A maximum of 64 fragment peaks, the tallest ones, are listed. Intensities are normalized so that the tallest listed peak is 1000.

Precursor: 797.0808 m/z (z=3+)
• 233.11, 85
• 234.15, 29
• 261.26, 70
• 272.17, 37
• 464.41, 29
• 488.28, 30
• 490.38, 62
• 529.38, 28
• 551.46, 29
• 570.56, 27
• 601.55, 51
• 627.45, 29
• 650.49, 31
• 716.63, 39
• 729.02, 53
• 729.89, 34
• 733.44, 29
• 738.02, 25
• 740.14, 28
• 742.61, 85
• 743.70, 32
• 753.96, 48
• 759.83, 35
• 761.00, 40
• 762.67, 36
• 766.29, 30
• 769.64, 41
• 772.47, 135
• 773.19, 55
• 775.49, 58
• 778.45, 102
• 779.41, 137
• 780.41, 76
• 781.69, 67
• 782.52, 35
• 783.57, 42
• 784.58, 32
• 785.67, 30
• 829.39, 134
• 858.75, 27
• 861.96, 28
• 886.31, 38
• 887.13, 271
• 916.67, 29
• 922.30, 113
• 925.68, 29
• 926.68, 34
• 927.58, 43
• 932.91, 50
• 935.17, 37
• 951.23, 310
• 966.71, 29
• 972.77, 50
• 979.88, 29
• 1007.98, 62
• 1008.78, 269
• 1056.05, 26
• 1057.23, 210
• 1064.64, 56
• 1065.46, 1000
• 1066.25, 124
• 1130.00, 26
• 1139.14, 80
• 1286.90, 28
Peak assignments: y14^2+ at 773.19, y15^2+ at 829.39, y16^2+ at 887.13, y17^2+ at 922.30, y18^2+ at 951.23, y20^2+ at 1065.46, b2 at 261.26, b15-18^2+ at 779.41, a2 at 233.11
Peptide call: IFNNGADLSGITEENAPLK[+58.0055]LSK (likely, 65%)
Observed mass: 2388.221 Da

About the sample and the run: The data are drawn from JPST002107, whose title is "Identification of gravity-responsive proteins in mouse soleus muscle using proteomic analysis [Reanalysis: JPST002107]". The specimen is from Mus musculus. The sample: strain: C57BL/6J; material: soleus muscle; treatment: spaceflight. The protein sample was treated with trypsin for digestion. Data were collected on LTQ Orbitrap Elite. Fragments were measured at unit resolution, so match them within 0.5 m/z.